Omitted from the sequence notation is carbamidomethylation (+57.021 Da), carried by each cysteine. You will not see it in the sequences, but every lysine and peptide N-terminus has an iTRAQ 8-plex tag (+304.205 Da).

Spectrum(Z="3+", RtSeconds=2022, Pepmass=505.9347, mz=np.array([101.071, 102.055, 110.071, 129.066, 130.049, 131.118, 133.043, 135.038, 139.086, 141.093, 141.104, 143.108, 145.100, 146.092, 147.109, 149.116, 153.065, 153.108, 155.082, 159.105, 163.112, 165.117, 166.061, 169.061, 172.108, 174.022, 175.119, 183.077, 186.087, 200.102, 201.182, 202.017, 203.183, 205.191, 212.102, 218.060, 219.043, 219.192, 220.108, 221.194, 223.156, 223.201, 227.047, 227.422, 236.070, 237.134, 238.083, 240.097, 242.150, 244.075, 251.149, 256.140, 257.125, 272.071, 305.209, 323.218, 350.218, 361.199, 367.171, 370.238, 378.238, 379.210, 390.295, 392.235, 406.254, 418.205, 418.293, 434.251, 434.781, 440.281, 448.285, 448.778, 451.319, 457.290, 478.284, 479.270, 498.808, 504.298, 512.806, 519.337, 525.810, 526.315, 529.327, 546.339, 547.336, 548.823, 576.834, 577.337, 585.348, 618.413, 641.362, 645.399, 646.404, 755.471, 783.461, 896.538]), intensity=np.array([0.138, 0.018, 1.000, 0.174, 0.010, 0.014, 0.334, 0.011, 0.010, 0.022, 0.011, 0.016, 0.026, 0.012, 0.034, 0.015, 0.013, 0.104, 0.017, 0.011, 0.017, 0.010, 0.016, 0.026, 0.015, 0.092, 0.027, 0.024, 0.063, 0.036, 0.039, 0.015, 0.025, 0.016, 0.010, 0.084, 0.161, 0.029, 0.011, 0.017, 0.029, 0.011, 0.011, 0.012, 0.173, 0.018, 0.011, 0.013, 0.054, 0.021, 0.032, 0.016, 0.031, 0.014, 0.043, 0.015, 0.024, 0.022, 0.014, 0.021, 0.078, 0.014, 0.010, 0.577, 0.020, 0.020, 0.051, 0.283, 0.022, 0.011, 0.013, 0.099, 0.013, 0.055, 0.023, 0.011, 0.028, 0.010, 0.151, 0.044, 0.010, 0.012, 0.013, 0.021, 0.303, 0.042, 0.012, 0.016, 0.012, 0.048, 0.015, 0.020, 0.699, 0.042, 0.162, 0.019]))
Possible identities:
1) EIVHIQAGQCG 0.50
2) EIVHLQAGQCG 0.50
Leucine and isoleucine cannot be told apart here.
Precursor neutral mass: 1514.782 Da
Identified fragments for the first candidate: Q immonium 101.071 | E immonium 102.055 | H immonium 110.071 | int. AG 129.066 | C(cam) immonium 133.043 | int. QA-28 172.108 | int. GQ 186.087 | int. QA 200.102 | y(2)-18 218.060 | int. HI-28 223.156 | y(2) 236.070 | int. VH 237.134 | int. IQ 242.150 | int. HI 251.149 | int. QAG 257.125 | tag ion 305.209 | int. IVH 350.218 | int. HIQ 379.210 | b(4)^2+ 392.235 | a(1) 406.254 | b(1) 434.251 | b(5)^2+ 448.778 | b(6)^2+ 512.806 | a(2) 519.337 | b(2)-18 529.327 | b(2) 547.336 | b(8)^2+ 576.834 | b(8)^2+ M+1 577.337 | a(3) 618.413 | b(3) 646.404 | a(4) 755.471 | b(4) 783.461 | b(5) 896.538

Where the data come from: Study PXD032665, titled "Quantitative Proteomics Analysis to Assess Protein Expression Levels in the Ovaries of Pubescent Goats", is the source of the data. The sample derives from Capra hircus. The study compares ovarian protein abundance between prepubertal and pubertal goats of an indigenous breed to find proteins linked to puberty onset. Left ovaries from three prepubertal and three pubertal goats were labelled with iTRAQ, pooled and analysed together by LC-MS/MS. Sample details: strain: Anhui white goat; material: ovary; itraq mix: prepubertal and pubertal ovaries. Protease for the digest: trypsin. Instrument | Q Exactive HF.